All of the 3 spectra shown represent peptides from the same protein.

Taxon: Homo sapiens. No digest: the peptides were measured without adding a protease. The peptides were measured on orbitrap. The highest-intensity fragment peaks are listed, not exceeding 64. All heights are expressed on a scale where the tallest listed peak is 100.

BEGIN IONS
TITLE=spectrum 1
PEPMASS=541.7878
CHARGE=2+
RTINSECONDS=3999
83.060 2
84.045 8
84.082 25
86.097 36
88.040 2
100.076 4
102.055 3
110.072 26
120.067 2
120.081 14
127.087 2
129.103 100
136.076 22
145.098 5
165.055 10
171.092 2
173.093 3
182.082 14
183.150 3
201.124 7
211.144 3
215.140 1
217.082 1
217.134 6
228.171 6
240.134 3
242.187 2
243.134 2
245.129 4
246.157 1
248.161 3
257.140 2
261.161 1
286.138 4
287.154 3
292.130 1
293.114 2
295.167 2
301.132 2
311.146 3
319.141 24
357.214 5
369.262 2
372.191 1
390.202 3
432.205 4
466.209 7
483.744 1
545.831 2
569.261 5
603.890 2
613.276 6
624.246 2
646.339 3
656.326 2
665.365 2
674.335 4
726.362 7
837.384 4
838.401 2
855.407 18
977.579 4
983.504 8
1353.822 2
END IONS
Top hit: VKEIFFHY [near certain]
Matched peaks: y1 182.082 | y2 319.141 | y3 466.209 | y4 613.276 | y5 726.362 | y6 855.407 | y7 983.504 | b2 228.171 | b3 357.214 | y2-H2O 301.132 | y7-NH3++ 483.744 | b2-NH3 211.144 | internal EI-CO 215.140 | internal EI 243.134 | internal IF 261.161 | internal EIF-H2O 372.191 | internal EIF 390.202 | internal FFH 432.205 | imm. E-H2O 84.045 | imm. K-NH3 84.082 | imm. L/I 86.097 | imm. E 102.055 | imm. H 110.072 | imm. F 120.081 | imm. Y 136.076

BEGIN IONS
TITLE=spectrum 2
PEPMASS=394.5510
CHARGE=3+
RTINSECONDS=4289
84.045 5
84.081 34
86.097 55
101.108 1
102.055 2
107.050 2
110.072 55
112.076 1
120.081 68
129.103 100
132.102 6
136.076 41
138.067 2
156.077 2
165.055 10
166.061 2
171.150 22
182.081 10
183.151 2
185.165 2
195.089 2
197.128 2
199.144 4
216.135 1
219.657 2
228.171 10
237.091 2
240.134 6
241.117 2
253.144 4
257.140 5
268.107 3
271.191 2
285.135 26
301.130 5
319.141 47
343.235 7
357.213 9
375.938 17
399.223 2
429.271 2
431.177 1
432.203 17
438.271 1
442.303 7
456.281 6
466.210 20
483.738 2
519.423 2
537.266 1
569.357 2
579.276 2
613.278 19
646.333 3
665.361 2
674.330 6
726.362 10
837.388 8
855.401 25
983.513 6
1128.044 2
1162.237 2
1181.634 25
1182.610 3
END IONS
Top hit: VVKEIFFHY [near certain]
Matched peaks: y1 182.081 | y2 319.141 | y3 466.210 | y4 613.278 | y5 726.362 | y6 855.401 | b2 199.144 | b4 456.281 | y2-H2O 301.130 | y6-H2O 837.388 | y7-NH3++ 483.738 | b4-H2O 438.271 | a2 171.150 | prec 1181.634 | internal VK 228.171 | internal FH-CO 257.140 | internal FH 285.135 | internal VKE 357.213 | internal FFH 432.203 | imm. E-H2O 84.045 | imm. K-NH3 84.081 | imm. L/I 86.097 | imm. K 101.108 | imm. E 102.055 | imm. H 110.072 | imm. F 120.081 | imm. Y 136.076

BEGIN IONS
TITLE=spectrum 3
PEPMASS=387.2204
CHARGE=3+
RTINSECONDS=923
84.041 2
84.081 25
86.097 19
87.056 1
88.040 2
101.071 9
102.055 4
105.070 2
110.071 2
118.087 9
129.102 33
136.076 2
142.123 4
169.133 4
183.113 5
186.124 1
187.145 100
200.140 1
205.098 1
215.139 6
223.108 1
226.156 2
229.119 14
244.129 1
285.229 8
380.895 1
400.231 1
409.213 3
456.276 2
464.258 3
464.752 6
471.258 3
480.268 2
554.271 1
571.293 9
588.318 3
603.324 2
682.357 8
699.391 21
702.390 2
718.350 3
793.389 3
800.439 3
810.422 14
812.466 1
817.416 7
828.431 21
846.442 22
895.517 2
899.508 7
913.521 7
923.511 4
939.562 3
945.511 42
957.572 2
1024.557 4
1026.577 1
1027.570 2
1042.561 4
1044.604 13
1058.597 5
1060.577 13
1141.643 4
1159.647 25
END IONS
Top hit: TIKDRNGKEV [near certain]
Matched peaks: y1 118.087 | y6 702.390 | y7 817.416 | y7++ 409.213 | y8 945.511 | y9 1058.597 | b2 215.139 | b8 913.521 | b9 1042.561 | y2-H2O 229.119 | y8-H2O++ 464.258 | b8-H2O 895.517 | b9-H2O 1024.557 | a2 187.145 | prec 1159.647 | internal GK 186.124 | internal KD 244.129 | internal KDR 400.231 | imm. K-NH3 84.081 | imm. L/I 86.097 | imm. N 87.056 | imm. D 88.040 | imm. E 102.055

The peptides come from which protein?
Cold shock domain-containing protein E1 (CSDE1, O75534).

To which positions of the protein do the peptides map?
VVKEIFFHY (205-213), VKEIFFHY (206-213), TIKDRNGKEV (232-241).

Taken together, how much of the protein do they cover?
19 of its 798 residues (2%).